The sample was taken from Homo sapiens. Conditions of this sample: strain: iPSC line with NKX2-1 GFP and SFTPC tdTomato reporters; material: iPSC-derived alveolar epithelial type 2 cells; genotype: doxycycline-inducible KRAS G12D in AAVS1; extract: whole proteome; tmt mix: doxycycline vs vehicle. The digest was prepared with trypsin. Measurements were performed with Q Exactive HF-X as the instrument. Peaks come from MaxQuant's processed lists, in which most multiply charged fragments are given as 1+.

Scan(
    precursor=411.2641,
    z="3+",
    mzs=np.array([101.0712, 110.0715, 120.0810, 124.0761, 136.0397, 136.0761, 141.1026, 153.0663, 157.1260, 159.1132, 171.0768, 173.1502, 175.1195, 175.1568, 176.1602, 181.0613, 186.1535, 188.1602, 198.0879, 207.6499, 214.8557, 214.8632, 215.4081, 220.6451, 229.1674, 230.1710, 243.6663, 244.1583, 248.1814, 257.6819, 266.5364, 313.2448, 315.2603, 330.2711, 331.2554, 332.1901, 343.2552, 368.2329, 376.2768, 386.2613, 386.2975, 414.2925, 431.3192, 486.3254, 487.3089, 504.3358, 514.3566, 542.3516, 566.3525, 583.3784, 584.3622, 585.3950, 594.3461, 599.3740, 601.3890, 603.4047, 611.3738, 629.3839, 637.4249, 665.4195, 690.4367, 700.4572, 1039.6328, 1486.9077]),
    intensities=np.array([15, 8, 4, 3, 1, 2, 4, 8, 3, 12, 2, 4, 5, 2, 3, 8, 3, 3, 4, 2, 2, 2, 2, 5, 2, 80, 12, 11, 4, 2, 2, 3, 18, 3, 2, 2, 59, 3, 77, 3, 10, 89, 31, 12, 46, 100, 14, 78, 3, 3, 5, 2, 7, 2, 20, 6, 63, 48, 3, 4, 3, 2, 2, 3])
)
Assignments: 376.2768: y1, 504.3358: y2, 603.4047: y3, 690.4367: y4, 343.2552: b1, 414.2925: b2, 542.3516: b3, 629.3839: b4, 486.3254: y2-H2O, 487.3089: y2-NH3, 244.1583: y2-NH3²⁺, 585.3950: y3-H2O, 611.3738: b4-H2O, 315.2603: a1, 386.2975: a2, 514.3566: a3, 601.3890: a4, 101.0712: imm(Q), 230.1710: whole tag
Interpretation: (tmt)-LAQSVQK(tmt)
Assignment confidence: very strong, 99%
PTMs: a TMT 6/10/11-plex tag on the N-terminus and a TMT 6/10/11-plex tag on K7
Molecular formula: C49[13C]8H100N12[15N]2O15
Intensity explained: 80%
Backbone bonds with an ion: 6 of 6
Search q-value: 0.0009
Taxon: Homo sapiens
Precursor neutral mass: 1230.770 Da
Residues whose order the peaks leave open: none